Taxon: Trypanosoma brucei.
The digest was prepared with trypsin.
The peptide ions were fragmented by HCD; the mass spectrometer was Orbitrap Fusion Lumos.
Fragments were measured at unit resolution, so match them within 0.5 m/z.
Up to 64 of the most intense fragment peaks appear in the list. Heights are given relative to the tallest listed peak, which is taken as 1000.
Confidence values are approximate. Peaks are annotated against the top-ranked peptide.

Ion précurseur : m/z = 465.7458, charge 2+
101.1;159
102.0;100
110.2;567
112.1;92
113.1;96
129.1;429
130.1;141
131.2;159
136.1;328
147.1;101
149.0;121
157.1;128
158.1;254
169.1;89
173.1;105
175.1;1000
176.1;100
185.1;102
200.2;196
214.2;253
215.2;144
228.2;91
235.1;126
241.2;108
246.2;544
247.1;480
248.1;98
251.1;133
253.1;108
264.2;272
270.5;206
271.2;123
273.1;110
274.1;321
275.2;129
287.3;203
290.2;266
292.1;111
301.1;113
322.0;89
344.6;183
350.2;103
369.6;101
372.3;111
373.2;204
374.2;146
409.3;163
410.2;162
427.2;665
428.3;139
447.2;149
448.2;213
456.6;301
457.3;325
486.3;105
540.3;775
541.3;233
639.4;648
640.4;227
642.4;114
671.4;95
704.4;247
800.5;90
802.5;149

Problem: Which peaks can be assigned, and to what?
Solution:
| m/z | ion |
|---|---|
| 175.1 | y1 +R |
| 290.2 | y2 +D |
| 427.2 | y3 +H |
| 540.3 | y4 +L |
| 639.4 | y5 +V |
| 802.5 | y6 +Y |
| 292.1 | b2 +QY |
| 157.1 | y1-H2O |
| 158.1 | y1-NH3 |
| 273.1 | y2-NH3 |
| 274.1 | b2-H2O |
| 373.2 | b3-H2O |
| 486.3 | b4-H2O |
| 101.1 | a1 |
| 264.2 | a2 |
| 456.6 | p-H2O++ |
| 110.2 | immonium H |
| 136.1 | immonium Y |
| 428.3 | y3 M+1 |
| 541.3 | y4 M+1 |
| 640.4 | y5 M+1 |

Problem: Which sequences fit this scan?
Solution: QYVLHDR (prob. 99%)

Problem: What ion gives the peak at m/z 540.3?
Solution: The signal at m/z 540.3 corresponds to y4, namely the last 4 residues (LHDR), charge 1+.

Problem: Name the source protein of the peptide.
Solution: SET domain-containing protein (Tb10.70.3640, Q38BM6), residues 554 to 560.